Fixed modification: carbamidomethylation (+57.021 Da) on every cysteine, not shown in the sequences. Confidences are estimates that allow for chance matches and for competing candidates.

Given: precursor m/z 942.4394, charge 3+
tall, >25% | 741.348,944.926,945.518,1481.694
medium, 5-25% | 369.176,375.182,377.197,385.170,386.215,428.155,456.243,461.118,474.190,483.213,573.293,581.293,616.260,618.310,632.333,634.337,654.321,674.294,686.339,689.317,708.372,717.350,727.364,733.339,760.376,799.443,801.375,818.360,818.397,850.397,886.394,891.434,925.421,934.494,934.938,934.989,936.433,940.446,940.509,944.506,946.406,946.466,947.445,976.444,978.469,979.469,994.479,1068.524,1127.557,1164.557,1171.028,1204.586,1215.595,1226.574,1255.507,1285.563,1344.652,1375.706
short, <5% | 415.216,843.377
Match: DTQEAATTSGDSISSPISVSEQTFPNR
Reliability: highly likely, 90%
Also possible: -
Modifications: none; Molecular formula: C116H185N33O49; Precursor error: -1.2 ppm; Measured neutral mass: 2824.296 Da
Peak assignments:
ion	m/z
y10	1164.557
y5	634.337
y8	978.469
b4	474.190
y7	891.434
b6	616.260
precursor-H2O^3	936.433
y3	386.215
b8	818.360

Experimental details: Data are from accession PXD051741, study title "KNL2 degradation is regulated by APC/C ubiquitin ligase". Source species: Arabidopsis thaliana. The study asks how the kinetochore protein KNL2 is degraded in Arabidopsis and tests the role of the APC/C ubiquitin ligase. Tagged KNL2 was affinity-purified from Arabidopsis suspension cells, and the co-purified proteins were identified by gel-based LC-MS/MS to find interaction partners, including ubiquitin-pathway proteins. Experimental condition: extract: IgG bead affinity purification, in-gel tryptic digest. The digestion used trypsin. Mass spectrometer: maXis.